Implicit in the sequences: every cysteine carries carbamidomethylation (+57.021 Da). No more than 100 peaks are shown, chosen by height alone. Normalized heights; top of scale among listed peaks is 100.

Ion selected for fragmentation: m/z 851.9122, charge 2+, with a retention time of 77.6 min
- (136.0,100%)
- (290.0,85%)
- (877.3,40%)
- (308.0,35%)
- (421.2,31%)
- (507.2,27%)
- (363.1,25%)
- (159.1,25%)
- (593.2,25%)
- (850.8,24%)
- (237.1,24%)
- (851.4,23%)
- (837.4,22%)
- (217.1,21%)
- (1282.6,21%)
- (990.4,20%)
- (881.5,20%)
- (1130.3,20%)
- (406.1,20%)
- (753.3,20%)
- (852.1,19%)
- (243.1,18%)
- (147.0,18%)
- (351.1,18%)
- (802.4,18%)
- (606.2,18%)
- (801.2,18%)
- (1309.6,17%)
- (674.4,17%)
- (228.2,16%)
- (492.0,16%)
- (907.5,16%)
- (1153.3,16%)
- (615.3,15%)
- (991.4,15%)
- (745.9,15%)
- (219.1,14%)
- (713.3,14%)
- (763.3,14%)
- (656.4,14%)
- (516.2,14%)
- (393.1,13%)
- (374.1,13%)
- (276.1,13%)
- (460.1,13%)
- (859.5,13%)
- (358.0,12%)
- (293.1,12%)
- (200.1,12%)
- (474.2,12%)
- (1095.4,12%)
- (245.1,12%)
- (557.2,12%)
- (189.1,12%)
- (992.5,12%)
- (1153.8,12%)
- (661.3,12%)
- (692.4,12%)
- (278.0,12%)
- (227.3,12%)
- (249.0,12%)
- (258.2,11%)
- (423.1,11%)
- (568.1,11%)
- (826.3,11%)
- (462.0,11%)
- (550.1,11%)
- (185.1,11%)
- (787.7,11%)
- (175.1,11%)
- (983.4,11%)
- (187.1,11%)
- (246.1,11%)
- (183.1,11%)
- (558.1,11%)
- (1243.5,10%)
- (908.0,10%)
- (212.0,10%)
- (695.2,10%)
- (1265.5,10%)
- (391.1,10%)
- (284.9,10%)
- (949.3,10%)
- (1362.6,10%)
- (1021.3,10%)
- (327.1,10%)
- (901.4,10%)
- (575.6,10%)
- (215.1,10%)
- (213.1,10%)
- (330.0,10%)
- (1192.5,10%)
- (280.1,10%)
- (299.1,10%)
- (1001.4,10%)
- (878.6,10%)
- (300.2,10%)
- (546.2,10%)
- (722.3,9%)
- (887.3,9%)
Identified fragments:
* 147.0 = y1 +K
* 276.1 = y2 +E
* 363.1 = y3 +S
* 492.0 = y4 +E
* 593.2 = y5 +T
* 692.4 = y6 +V
* 763.3 = y7 +A
* 877.3 = y8 +N
* 990.4 = y9 +L
* 1282.6 = y11 +EY
* 308.0 = b2 +(carb)-TY
* 421.2 = b3 +I
* 550.1 = b4 +E
* 713.3 = b5 +Y
* 826.3 = b6 +L
* 474.2 = y4-H2O
* 1265.5 = y11-NH3
* 290.0 = b2-H2O
* 695.2 = b5-H2O
* 280.1 = a2
* 393.1 = a3
* 136.0 = immonium Y
* 991.4 = y9 13C
Likeliest peptide: (carb)-TYIEYLNAVTESEK
Posterior probability: 90%
Alternative assignments: nothing close
Modified residues: carbamylation on the N-terminus
Formula: C75H115N17O28
Neutral mass: 1701.810 Da

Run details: Digested with trypsin. Dissociation method: HCD. The fragment scans are low resolution (about ±0.5 m/z).